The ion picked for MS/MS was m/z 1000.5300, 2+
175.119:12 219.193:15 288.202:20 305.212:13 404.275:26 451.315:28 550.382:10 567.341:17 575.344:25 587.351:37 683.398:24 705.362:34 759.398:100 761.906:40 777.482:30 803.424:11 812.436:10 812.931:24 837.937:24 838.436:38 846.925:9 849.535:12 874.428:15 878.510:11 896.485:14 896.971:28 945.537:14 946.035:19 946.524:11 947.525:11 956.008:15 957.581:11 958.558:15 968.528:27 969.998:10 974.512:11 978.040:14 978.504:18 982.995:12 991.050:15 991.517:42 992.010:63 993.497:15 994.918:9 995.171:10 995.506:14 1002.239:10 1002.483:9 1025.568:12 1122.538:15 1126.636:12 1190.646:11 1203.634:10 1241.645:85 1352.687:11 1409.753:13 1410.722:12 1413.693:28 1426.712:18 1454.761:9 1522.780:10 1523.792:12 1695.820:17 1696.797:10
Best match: [+304.2054]-GNVGFVFTN[+0.9840]GDLGEIR
Chance of being right: 99%
Elemental formula: C82[13C]7H138N23[15N]O28; Theoretical neutral mass: 1999.0318 Da; Precursor mass error: +6.8 ppm; Explained intensity: 38%; Bond coverage: 8 of 15; Organism: Phaeodactylum tricornutum; Measured neutral mass: 1999.045 Da
Matched peaks:
175.119 12 y(1)
219.193 15 ?
288.202 20 y(2)
305.212 13 intact tag
404.275 26 ?
451.315 28 ?
550.382 10 ?
567.341 17 ?
575.344 25 b(3)
587.351 37 y(5)
683.398 24 ?
705.362 34 ?
759.398 100 y(7)
761.906 40 ?
777.482 30 ?
803.424 11 ?
812.436 10 ?
812.931 24 ?
837.937 24 ?
838.436 38 ?
846.925 9 ?
849.535 12 ?
874.428 15 y(8)
878.510 11 b(6)
896.485 14 ?
896.971 28 ?
945.537 14 ?
946.035 19 ?
946.524 11 ?
947.525 11 ?
956.008 15 ?
957.581 11 ?
958.558 15 ?
968.528 27 ?
969.998 10 ?
974.512 11 ?
978.040 14 ?
978.504 18 ?
982.995 12 ?
991.050 15 ?
991.517 42 precursor-H2O 2+
992.010 63 precursor-NH3 2+
993.497 15 ?
994.918 9 ?
995.171 10 ?
995.506 14 ?
1002.239 10 ?
1002.483 9 ?
1025.568 12 b(7)
1122.538 15 y(10)
1126.636 12 ?
1190.646 11 ?
1203.634 10 ?
1241.645 85 b(9)
1352.687 11 ?
1409.753 13 ?
1410.722 12 ?
1413.693 28 b(11)
1426.712 18 ?
1454.761 9 ?
1522.780 10 ?
1523.792 12 ?
1695.820 17 b(14)-NH3
1696.797 10 ?

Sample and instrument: Organism(s): Phaeodactylum tricornutum. The sample: material: cells. Protease used: trypsin. The instrument in this experiment was LTQ Orbitrap Velos.